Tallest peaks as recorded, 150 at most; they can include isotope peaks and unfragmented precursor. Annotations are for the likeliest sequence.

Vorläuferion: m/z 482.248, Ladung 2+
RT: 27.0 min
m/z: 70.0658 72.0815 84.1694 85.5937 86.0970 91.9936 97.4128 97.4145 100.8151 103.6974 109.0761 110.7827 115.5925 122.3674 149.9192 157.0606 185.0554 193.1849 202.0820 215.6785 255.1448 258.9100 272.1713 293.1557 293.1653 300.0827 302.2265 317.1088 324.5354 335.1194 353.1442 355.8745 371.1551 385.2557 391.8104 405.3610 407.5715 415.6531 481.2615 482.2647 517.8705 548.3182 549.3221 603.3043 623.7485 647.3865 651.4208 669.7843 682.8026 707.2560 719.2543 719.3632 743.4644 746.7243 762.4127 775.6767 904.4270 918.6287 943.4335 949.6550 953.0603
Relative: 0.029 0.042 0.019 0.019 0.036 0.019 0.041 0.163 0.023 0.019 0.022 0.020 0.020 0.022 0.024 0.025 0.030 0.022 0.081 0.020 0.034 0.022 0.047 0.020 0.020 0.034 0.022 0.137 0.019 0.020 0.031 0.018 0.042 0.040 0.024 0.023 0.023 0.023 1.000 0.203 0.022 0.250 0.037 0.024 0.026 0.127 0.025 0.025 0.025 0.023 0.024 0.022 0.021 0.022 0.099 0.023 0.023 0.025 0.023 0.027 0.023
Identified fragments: 70.0658 P immonium, 72.0815 V immonium, 86.0970 L/I immonium, 185.0554 b2-NH3, 202.0820 b2, 255.1448 y2-NH3, 272.1713 y2, 300.0827 b3-NH3, 317.1088 b3, 385.2557 y3, 548.3182 y4, 549.3221 y4 isotope, 647.3865 y5, 762.4127 y6
Best candidate: SNDVYLPR
Estimated confidence: 0.99
Not ruled out: none
Mods: none
Elemental formula: C42H66N12O14
Calculated monoisotopic mass: 962.4821 Da
Precursor neutral mass: 962.481 Da
Stretches of unproven order: S1-N2, P7-R8

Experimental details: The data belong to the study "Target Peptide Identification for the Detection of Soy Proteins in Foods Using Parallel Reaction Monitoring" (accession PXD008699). Sample from Glycine max. Recorded for this sample: material: seed (soy ingredient); extract: Tris-HCl urea DTT PVPP buffer, tryptic digest. The peptides result from digestion with trypsin. Recorded with HCD fragmentation (instrument: Q Exactive).